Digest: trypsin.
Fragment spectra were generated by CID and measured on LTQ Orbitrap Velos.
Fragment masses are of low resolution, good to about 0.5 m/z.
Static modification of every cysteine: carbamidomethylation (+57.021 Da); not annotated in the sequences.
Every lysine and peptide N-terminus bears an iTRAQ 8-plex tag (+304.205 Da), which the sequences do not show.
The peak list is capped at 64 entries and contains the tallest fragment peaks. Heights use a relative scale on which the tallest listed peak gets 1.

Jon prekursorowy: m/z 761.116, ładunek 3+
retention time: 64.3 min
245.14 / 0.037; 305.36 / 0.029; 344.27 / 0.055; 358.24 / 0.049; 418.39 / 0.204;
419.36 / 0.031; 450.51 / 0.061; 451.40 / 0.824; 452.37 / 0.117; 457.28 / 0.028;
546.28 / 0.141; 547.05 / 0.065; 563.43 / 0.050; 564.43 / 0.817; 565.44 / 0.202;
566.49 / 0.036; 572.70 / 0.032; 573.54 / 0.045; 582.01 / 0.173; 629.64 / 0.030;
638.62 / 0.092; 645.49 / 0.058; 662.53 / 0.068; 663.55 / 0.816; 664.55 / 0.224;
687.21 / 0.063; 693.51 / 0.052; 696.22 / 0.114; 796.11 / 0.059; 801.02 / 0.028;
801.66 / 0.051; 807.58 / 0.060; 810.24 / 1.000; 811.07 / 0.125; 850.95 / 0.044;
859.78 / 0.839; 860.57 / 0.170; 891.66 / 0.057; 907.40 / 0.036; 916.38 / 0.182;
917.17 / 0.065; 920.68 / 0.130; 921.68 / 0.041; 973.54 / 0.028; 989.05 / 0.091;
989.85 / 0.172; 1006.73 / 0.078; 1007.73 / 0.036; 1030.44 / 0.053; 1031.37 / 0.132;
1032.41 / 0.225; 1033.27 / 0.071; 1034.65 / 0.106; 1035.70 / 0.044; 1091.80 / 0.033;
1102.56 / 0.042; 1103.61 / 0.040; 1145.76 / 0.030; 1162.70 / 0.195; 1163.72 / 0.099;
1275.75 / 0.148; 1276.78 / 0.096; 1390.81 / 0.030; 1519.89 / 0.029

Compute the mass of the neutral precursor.
The expression (m/z − 1.00728) × 3 evaluates to 2280.326 Da.

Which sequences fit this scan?
- IFQNLNGALDEVVLK (prob. 99%)

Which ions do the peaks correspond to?
b12^2+ 810.24
b13^2+ 859.78
y1 451.40
y2 564.43
y3 663.55
y3 M+1 664.55
b1 418.39
b8 1162.70
b14^2+ 916.38
b8^2+ 582.01
b9 1275.75
b7^2+ 546.28
b5 920.68
y1 M+1 452.37
b10^2+ 696.22
b6 1034.65
b8 M+1 1163.72
b9 M+1 1276.78
b9^2+ 638.62
y6 1006.73
b4 807.58
y3-18 645.49
y5 891.66
b3 693.51
b6 M+1 1035.70
b5 M+1 921.68
y6 M+1 1007.73
b7 1091.80
b1 M+1 419.36
b8-17 1145.76
b10 1390.81
b11 1519.89
b12-18^2+ 801.02

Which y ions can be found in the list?
y1, y2, y3, y5 and y6.

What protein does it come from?
Multifunctional procollagen lysine hydroxylase and glycosyltransferase LH3 (Plod3, Q5U367, Rattus norvegicus), residues 221 to 235.

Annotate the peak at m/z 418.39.
m/z 418.39 is identified as b1, representing the first residue (I), charge 1+.